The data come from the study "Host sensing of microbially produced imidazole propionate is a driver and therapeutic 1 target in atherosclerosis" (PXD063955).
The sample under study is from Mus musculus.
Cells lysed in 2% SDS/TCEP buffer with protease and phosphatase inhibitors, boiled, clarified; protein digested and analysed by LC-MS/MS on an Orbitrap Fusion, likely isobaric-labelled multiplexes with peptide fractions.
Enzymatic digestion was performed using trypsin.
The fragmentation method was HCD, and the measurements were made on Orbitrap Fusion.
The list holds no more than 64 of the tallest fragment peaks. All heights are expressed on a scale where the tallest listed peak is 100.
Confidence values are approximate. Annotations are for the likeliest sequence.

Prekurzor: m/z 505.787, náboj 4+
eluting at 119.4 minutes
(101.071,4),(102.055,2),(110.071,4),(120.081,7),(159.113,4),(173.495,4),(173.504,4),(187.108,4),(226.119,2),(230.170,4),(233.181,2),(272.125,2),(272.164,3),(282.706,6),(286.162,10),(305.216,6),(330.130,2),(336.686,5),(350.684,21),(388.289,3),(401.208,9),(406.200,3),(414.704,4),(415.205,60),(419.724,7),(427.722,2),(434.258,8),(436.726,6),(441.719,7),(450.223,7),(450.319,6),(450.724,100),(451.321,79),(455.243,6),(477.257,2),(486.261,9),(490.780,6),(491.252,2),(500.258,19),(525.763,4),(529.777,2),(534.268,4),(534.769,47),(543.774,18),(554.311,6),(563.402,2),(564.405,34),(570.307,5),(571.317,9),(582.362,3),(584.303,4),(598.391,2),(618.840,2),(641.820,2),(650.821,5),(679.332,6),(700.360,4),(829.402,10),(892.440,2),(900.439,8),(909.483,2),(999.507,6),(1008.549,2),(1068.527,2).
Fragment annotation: 451.321 y1 +K[TMTpro], 564.405 y2 +L, 282.706 y2^2+, 434.258 b1 +[TMTpro]-E, 571.317 b2 +H, 286.162 b2^2+, 700.360 b3 +E, 350.684 b3^2+, 829.402 b4 +E, 415.205 b4^2+, 900.439 b5 +A, 450.724 b5^2+, 999.507 b6 +V, 500.258 b6^2+, 543.774 b7^2+ +S, 650.821 b9^2+ +VD, 679.332 b10^2+ +G, 406.200 b4-H2O^2+, 441.719 b5-H2O^2+, 491.252 b6-H2O^2+, 1068.527 b7-H2O, 534.769 b7-H2O^2+, 584.303 b8-H2O^2+, 641.820 b9-H2O^2+, 159.113 int VS-CO, 187.108 int VS, 272.125 int VDG, 330.130 int EEA, 102.055 imm(E), 110.071 imm(H), 305.216 whole tag
Sequence: [TMTpro]-EHEEAVSVDGVLK[TMTpro]
ID confidence: 99%
Elemental formula: C76[13C]14H148N18[15N]4O29; Backbone bonds with an ion: 11 of 12; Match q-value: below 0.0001; Species: Mus musculus; Order not shown by the fragments: V8-D9